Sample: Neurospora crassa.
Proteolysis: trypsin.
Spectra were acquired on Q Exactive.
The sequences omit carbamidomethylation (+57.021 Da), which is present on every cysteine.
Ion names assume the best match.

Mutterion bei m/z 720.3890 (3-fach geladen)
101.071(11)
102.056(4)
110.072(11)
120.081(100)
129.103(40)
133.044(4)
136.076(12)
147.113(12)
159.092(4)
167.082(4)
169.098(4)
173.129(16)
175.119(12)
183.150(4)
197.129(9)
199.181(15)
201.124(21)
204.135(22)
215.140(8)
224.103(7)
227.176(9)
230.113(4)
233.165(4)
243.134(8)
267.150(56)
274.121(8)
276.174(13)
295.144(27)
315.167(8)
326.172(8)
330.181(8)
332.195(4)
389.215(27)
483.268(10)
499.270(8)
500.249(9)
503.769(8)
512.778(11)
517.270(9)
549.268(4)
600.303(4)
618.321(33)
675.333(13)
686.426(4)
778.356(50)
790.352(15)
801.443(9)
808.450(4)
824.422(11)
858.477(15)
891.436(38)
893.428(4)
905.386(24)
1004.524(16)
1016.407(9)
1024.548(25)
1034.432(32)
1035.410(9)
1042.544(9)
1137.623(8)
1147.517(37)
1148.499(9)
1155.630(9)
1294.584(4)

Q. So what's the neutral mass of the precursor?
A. Evaluating 3 × (m/z − 1.00728) gives 2158.145 Da.

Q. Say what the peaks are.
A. [(147.113, "y1"), (204.135, "y2"), (332.195, "y3"), (389.215, "y4"), (517.270, "y5"), (618.321, "y6"), (778.356, "y7"), (891.436, "y8"), (1004.524, "y9"), (201.124, "b2"), (686.426, "b6"), (801.443, "b7"), (858.477, "b8"), (1042.544, "b10"), (1155.630, "b11"), (129.103, "y1-H2O"), (315.167, "y3-NH3"), (500.249, "y5-NH3"), (600.303, "y6-H2O"), (330.181, "b3-H2O"), (1024.548, "b10-H2O"), (512.778, "b10-H2O++"), (1137.623, "b11-H2O"), (173.129, "a2"), (199.181, "int II-CO"), (227.176, "int II"), (230.113, "int TQ"), (274.121, "int IC"), (326.172, "int PID"), (101.071, "immonium Q"), (120.081, "immonium F"), (133.044, "immonium C(cam)")]

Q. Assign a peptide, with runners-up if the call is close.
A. VTFKPIDGPSIIICTQGQGK
Confidence: 0.99